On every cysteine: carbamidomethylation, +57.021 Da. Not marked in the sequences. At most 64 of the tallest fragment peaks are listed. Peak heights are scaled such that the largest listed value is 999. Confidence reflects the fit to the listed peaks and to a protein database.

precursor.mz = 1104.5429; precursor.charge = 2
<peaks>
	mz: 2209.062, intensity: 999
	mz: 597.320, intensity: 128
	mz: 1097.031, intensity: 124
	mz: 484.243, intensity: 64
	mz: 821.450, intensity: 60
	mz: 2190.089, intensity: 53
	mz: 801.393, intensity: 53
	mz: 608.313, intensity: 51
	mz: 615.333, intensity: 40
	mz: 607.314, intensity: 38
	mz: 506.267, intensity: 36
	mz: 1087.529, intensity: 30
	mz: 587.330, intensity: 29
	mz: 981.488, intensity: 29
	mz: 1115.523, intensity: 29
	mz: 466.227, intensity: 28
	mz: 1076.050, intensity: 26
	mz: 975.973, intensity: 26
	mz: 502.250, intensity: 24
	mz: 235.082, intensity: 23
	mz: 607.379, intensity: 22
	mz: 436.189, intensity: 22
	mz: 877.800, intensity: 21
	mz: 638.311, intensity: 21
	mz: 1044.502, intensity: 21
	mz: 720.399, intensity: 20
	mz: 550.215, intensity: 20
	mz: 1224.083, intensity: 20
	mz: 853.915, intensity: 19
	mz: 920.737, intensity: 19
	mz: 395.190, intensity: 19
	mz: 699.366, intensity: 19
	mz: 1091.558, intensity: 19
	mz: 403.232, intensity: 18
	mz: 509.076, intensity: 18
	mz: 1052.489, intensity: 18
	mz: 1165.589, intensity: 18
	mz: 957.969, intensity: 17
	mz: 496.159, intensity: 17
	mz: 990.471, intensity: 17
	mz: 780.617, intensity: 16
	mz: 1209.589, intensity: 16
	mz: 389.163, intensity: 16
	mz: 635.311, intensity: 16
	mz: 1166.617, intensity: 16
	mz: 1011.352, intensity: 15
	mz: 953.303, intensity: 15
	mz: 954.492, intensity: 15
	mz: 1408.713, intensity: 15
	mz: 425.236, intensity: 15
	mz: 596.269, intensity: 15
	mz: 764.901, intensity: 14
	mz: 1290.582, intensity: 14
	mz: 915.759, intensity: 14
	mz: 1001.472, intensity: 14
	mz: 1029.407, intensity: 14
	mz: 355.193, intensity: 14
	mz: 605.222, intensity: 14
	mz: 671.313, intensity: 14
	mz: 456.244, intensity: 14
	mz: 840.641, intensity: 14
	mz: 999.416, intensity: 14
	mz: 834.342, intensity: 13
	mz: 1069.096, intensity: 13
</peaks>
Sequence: EATSLLGENQALCTITSFPR, 0.99
PTMs: only the fixed ones
Theoretical neutral mass: 2207.0892 Da
Error: -8.1 ppm
Backbone bonds with an ion: 10 of 19
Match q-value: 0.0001
From protein: Glutamate--cysteine ligase (GCLC, Q32S38)
Protein's organism: Bos taurus
Explained peaks: 389.163 -> b4; 484.243 -> b5-H2O; 502.250 -> b5; 506.267 -> y4; 597.320 -> b6-H2O; 607.314 -> y5; 615.333 -> b6; 720.399 -> y6; 801.393 -> b8; 821.450 -> y7; 853.915 -> y15²⁺; 981.488 -> y8; 1165.589 -> y10; 1209.589 -> b12-H2O

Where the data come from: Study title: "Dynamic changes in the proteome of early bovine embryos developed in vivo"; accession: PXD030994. Organism of origin: Bos taurus. Recorded for this sample: strain: Holstein (donor dams); material: pooled embryos; setting: developed in vivo; time: blastocyst. Cleaved with trypsin. Measurements were performed with timsTOF Pro as the instrument.